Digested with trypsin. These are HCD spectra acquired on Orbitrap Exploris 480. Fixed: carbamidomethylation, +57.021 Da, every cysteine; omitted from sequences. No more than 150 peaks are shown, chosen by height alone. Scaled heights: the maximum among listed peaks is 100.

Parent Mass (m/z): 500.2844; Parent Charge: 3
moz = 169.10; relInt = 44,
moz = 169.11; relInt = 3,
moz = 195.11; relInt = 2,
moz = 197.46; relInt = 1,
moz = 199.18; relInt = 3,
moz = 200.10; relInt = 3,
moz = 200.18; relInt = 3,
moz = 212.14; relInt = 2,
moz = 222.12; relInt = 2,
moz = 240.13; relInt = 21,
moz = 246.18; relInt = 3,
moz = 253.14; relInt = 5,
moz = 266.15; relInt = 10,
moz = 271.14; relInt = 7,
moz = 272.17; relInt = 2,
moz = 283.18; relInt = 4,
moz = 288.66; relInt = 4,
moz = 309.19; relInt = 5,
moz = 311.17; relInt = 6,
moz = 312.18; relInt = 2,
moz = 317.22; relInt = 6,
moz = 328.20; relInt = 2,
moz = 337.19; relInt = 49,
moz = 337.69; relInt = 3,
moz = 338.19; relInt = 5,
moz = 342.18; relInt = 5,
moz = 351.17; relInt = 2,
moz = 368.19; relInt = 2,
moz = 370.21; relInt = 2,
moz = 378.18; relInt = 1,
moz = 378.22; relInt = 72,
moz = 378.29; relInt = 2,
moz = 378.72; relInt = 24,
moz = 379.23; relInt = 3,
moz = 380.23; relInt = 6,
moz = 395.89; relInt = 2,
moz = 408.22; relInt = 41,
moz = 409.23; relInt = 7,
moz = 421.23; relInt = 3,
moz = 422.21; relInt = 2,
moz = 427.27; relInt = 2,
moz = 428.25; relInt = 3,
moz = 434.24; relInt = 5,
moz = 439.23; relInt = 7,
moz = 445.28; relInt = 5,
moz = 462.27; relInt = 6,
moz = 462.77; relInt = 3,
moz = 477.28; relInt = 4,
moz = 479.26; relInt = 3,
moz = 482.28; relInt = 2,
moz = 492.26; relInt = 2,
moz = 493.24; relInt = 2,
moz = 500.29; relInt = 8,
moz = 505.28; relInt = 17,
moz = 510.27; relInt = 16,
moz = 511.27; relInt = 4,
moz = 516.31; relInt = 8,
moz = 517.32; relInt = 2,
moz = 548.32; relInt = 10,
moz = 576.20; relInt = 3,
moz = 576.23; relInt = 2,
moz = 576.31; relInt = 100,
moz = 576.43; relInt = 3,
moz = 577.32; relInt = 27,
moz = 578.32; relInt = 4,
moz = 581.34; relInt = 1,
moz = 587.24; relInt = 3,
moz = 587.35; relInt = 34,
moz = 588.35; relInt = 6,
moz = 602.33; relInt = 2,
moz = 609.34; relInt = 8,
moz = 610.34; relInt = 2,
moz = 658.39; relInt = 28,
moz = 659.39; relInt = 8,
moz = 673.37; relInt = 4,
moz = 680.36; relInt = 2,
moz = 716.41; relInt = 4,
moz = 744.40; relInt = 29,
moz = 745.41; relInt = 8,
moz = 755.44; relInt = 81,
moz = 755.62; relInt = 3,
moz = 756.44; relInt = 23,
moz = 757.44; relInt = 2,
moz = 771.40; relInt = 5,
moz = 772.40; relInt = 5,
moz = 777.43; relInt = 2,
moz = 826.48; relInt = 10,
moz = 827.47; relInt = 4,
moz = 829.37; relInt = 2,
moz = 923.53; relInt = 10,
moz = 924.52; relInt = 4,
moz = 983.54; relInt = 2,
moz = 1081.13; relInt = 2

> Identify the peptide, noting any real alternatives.
APAPAPAPAPAAAQAVK [95%]

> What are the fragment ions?
- b2, 169.10
- int(AQ), 200.10
- a3, 212.14
- b3-H2O, 222.12
- b3, 240.13
- y2, 246.18
- int(PAP), 266.15
- int(AAQ), 271.14
- a4, 309.19
- int(APAA), 311.17
- int(APAA) isotope, 312.18
- y3, 317.22
- b4, 337.19
- b4 isotope, 338.19
- int(AAAQ), 342.18
- y8++, 378.22
- y8++ isotope, 378.72
- y8++ 2nd isotope, 379.23
- a5, 380.23
- b5, 408.22
- b5 isotope, 409.23
- y4-H2O, 427.27
- y4-NH3, 428.25
- int(PAPAP), 434.24
- y4, 445.28
- y10++, 462.27
- y10++ isotope, 462.77
- a6, 477.28
- int(PAPAAA), 479.26
- b6, 505.28
- int(PAAAQA), 510.27
- int(PAAAQA) isotope, 511.27
- y5, 516.31
- y5 isotope, 517.32
- a7, 548.32
- b7, 576.31
- b7 isotope, 577.32
- b7 2nd isotope, 578.32
- y6, 587.35
- y6 isotope, 588.35
- y7, 658.39
- y7 isotope, 659.39
- b8, 673.37
- a9, 716.41
- b9, 744.40
- b9 isotope, 745.41
- y8, 755.44
- y8 isotope, 756.44
- y9, 826.48
- y10, 923.53
- b12, 983.54

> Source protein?
Large ribosomal subunit protein eL22 (RvY_03409-1, A0A1D1UY72, Ramazzottius varieornatus), residues 52 to 68.

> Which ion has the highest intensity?
That peak, m/z 576.31, is b7: the first 7 residues (APAPAPA), charge 1+.

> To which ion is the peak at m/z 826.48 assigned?
The ion y9 gives the peak at m/z 826.48; it corresponds to the last 9 residues (APAAAQAVK), charge 1+.

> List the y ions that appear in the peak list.
y2, y3, y4, y5, y6, y7, y8, y9 and y10.